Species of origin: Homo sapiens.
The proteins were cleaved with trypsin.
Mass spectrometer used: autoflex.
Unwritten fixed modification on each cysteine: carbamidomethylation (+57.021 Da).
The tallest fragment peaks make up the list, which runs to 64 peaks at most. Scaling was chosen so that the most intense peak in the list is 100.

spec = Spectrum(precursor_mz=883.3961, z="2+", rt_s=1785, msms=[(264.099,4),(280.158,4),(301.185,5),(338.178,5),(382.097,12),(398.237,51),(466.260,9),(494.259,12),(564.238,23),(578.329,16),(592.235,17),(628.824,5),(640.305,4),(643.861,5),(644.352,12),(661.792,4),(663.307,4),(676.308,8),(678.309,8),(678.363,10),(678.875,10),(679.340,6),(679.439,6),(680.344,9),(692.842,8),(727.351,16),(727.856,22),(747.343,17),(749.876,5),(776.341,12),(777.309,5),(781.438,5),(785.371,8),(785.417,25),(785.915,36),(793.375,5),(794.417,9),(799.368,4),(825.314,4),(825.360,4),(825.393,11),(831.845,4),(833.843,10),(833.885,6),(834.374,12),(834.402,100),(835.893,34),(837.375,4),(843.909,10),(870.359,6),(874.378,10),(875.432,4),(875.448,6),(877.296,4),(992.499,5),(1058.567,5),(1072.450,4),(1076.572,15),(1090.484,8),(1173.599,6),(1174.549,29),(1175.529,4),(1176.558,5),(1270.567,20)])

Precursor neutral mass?
By the relation M = (m/z − 1.00728) × 2, M is 1764.778 Da.

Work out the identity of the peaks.
301.185 is y3; 382.097 is b3; 398.237 is y4; 494.259 is b5-H3PO4; 564.238 is a5; 578.329 is y6-H3PO4; 592.235 is b5; 643.861 is y13-H3PO4^2; 676.308 is y6; 692.842 is y13^2; 727.351 is y14-H3PO4^2; 727.856 is y14-H3PO4^2+i; 747.343 is y7; 776.341 is y14^2; 793.375 is b8-H3PO4; 833.843 is y15^2; 834.402 is p-H3PO4^2; 874.378 is p-H2O^2; 875.432 is y8; 992.499 is b10-H3PO4; 1072.450 is b10-H2O; 1076.572 is y11-H3PO4; 1090.484 is b10; 1174.549 is y11; 1270.567 is b12-H3PO4

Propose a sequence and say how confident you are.
VDS(ph)PLPSDKAPT(ph)PPGK
Confidence in the match: 99%

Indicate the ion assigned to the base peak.
The peak at m/z 834.402 belongs to p-H3PO4^2, i.e. the whole peptide after loss of phosphoric acid.